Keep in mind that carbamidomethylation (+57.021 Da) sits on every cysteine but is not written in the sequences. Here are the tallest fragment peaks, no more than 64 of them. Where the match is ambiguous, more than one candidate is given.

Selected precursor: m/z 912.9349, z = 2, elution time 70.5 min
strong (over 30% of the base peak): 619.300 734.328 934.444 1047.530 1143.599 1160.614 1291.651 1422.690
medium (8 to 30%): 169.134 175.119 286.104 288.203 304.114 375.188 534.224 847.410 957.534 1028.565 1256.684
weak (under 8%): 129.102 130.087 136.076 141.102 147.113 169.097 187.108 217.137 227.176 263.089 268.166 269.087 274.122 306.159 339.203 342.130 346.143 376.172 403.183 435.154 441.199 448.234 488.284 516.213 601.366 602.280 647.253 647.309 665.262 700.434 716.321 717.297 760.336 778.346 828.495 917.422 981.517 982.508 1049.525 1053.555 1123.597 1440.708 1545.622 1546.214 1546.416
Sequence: TSDVMMLISIN[Deamidated]GNCLR
Probability correct: 0.99
PTMs: deamidation on N11
Calculated mass: 1823.8580 Da
Mass error: -1.5 ppm
Share of listed intensity explained: 77%
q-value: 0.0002
What each peak is:
- y8, 934.444
- y5, 619.300
- y9, 1047.530
- y6, 734.328
- y10, 1160.614
- y11, 1291.651
- y12, 1422.690
- y7, 847.410
- b3, 304.114
- y1, 175.119
- b3-H2O, 286.104
- a4, 375.188
- y2, 288.203
- b5, 534.224
- b4, 403.183
- b7-H2O, 760.336
- y6-NH3, 717.297
- b5-H2O, 516.213
- b6, 665.262
- b7, 778.346
- b6-H2O, 647.253
- int. MM, 263.089
- int. MML, 376.172
- y3, 448.234
- y8-NH3, 917.422
- int. LI, 227.176
- int. DVM, 346.143
- int. CL, 274.122

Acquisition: Experimental condition: organism: Treponema phagedenis; material: cell pellet. Digestion was done with trypsin. Note that the instrument was Q Exactive.